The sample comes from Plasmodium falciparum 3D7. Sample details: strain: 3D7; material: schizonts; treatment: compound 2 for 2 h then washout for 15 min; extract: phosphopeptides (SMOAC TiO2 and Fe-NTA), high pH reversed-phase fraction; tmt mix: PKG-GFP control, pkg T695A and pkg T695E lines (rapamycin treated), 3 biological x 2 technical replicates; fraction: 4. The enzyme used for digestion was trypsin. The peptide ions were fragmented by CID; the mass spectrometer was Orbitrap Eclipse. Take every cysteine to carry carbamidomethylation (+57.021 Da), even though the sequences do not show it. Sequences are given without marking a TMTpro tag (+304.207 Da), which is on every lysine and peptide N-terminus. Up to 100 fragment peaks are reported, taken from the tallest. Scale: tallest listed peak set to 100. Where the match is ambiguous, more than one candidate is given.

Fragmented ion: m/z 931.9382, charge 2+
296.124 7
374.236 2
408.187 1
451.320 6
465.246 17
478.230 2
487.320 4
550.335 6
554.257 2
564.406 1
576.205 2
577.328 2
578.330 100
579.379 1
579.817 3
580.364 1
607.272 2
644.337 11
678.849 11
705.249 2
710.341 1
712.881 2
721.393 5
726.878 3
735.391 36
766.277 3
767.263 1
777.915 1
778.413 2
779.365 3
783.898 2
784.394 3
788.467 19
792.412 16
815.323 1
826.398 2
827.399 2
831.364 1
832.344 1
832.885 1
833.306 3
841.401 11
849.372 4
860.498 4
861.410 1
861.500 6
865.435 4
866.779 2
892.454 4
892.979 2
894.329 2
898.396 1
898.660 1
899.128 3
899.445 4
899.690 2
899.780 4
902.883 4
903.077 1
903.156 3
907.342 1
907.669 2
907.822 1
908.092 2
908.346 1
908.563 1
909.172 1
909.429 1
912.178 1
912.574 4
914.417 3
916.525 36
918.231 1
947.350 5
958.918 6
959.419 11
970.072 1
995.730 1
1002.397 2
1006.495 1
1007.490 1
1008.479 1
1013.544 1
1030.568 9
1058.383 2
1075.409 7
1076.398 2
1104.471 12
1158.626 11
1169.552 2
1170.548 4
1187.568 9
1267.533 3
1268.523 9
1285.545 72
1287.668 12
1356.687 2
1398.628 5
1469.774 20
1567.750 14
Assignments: 296.124 [y2 +NY] | 576.205 [y4 +S(ph)I] | 705.249 [y5 +E] | 833.306 [y6 +Q] | 947.350 [y7 +N] | 1075.409 [y8 +Q] | 1285.545 [y10 +PL] | 1398.628 [y11 +I] | 465.246 [b1 +C] | 578.330 [b2 +I] | 788.467 [b4 +PL] | 916.525 [b5 +Q] | 1030.568 [b6 +N] | 1158.626 [b7 +Q] | 1287.668 [b8 +E] | 1567.750 [b10 +S(ph)I] | 478.230 [y4-H3PO4] | 607.272 [y5-H3PO4] | 849.372 [y7-H3PO4] | 1058.383 [y8-NH3] | 1187.568 [y10-H3PO4] | 1267.533 [y10-H2O] | 1268.523 [y10-NH3] | 1013.544 [b6-NH3] | 1356.687 [b9-H3PO4] | 1469.774 [b10-H3PO4] | 550.335 [a2]
Match: CIPLQNQES(ph)INY
Estimated confidence: 99%
Mass error: +0.7 ppm
Matched intensity: 59%
Cleavages seen: 8 of 11
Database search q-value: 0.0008
Neutral mass: 1861.862 Da